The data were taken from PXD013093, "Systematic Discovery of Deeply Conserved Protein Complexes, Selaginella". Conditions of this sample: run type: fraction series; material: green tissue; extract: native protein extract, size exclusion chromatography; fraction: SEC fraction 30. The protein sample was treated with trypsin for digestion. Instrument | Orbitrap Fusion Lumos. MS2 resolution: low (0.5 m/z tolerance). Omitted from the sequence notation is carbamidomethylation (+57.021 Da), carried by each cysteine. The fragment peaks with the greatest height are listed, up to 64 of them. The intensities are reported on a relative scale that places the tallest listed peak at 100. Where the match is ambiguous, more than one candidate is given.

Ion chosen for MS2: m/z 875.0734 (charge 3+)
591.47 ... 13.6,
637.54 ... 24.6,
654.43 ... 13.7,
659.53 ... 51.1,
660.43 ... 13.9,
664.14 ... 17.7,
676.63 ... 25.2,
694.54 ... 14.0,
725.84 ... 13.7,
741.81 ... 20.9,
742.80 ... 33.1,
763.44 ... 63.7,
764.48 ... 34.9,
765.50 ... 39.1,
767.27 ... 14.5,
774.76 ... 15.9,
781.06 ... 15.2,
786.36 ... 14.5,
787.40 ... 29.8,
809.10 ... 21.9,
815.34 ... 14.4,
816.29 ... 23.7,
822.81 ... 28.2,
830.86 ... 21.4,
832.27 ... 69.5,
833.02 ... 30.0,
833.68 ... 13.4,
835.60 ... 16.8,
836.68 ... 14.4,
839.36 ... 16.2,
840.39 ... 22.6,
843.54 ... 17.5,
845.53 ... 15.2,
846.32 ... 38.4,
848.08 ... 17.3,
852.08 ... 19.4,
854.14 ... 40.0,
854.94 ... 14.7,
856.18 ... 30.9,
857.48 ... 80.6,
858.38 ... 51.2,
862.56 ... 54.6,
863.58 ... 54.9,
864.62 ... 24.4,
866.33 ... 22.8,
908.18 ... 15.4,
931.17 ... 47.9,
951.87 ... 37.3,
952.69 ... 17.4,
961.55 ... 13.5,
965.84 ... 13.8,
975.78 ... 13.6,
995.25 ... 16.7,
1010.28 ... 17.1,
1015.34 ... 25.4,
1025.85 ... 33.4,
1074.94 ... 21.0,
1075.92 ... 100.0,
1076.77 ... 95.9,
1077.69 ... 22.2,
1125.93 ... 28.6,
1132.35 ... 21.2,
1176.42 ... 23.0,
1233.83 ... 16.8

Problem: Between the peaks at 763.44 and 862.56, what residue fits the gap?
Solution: Delta = 99.12; match: valine (V) (residue mass 99.07).

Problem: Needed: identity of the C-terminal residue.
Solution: Arginine, R.

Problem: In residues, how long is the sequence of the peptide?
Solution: 24 residues in total.

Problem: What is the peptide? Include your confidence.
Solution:
- TGDTVTFSWVGSHTADVVSEADWR (very high)

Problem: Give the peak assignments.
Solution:
1075.92	y19^2
832.27	b16^2
763.44	y6
862.56	y7
931.17	b18^2
765.50	y14^2
951.87	y17^2
764.48	y6 M+1
676.63	y5
1132.35	b22^2
1074.94	b21^2
774.76	b15^2
908.18	y16^2
845.53	y7-NH3
815.34	y15^2
961.55	y8

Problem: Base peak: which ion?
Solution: m/z 1075.92, ion y19^2, the last 19 residues (TFSWVGSHTADVVSEADWR), charge 2+.